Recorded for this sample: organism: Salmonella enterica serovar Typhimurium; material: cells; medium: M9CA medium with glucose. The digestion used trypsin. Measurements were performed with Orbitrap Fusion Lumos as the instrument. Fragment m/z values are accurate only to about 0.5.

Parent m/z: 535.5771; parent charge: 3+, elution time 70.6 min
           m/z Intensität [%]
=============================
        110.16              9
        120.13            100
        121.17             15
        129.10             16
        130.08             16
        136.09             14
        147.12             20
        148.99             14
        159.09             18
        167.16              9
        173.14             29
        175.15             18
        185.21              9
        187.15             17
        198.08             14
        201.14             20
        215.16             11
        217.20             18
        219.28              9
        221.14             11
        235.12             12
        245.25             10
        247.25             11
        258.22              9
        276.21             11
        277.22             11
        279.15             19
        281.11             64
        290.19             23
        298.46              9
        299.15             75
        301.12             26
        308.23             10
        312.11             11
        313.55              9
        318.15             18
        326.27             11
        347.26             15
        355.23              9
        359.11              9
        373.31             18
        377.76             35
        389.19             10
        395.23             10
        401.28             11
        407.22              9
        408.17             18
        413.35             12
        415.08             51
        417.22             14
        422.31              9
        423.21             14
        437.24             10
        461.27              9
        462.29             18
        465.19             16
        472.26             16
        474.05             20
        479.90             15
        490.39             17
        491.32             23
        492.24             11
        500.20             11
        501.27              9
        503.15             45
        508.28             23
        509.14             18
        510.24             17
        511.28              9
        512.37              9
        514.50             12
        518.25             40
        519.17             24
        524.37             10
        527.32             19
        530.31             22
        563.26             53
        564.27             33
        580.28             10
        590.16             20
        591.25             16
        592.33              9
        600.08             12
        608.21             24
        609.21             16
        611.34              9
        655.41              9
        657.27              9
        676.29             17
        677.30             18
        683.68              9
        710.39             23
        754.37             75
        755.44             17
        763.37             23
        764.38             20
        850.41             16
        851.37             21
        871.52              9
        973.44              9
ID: MM[+15.9949]ETVFSSLTDAEK (medium, 80%); or M[+15.9949]METVFSSLTDAEK (very low, 20%)
Annotation, assuming the first: 147.12 -> y1, 276.21 -> y2, 347.26 -> y3, 462.29 -> y4, 563.26 -> y5, 676.29 -> y6, 763.37 -> y7, 850.41 -> y8, 279.15 -> b2, 408.17 -> b3, 608.21 -> b5, 465.19 -> b8^2, 120.13 -> immonium F